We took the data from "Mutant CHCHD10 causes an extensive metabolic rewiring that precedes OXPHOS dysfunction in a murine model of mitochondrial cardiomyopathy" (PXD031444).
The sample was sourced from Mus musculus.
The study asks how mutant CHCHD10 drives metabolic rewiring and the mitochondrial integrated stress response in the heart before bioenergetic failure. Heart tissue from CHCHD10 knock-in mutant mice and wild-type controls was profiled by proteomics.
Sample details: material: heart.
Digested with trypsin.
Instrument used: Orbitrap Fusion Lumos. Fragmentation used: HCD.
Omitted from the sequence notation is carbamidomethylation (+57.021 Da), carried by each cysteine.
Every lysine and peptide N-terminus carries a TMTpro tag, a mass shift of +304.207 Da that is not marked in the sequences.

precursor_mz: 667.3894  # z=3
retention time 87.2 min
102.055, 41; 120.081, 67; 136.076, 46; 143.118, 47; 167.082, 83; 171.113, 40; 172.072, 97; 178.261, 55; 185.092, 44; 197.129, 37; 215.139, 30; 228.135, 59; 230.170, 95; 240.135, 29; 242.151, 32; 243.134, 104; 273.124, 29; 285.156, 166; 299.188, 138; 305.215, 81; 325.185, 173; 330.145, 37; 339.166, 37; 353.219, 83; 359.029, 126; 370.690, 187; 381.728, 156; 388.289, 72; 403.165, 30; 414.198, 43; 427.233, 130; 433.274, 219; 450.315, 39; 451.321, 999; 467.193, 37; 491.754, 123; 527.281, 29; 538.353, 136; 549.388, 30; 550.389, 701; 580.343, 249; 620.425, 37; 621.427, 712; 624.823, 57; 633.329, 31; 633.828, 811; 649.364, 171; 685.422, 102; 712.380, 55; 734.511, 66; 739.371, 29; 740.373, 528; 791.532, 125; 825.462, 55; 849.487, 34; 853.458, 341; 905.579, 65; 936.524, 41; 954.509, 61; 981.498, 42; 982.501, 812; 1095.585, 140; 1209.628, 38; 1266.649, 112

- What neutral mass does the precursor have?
  (m/z − 1.00728) × 3 = 1999.146 Da.

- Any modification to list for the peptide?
  No, none.

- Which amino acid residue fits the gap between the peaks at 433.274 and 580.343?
  Here the gap is 147.069, a match for phenylalanine (F) with its residue mass of 147.068.

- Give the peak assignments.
  y1 at 451.321 | y2 at 550.389 | y3 at 621.427 | y4 at 734.511 | y5 at 791.532 | y6 at 905.579 | b1 at 433.274 | b2 at 580.343 | b3 at 740.373 | b4 at 853.458 | b5 at 982.501 | b6 at 1095.585 | b7 at 1209.628 | b8 at 1266.649 | a3 at 712.380 | a4 at 825.462 | a5 at 954.509 | internal-GL-CO at 143.118 | internal-GL at 171.113 | internal-NG at 172.072 | internal-LE-CO at 215.139 | internal-LN at 228.135 | internal-GLA at 242.151 | internal-LE at 243.134 | internal-LNG at 285.156 | internal-CLE at 403.165 | internal-ELNG at 414.198 | immonium E at 102.055 | immonium F at 120.081 | tag ion at 305.215

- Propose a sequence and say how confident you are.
  QFCLELNGLAVK [0.99]

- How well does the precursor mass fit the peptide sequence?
  Calculated m/z 667.3880 implies an error of +2.1 ppm.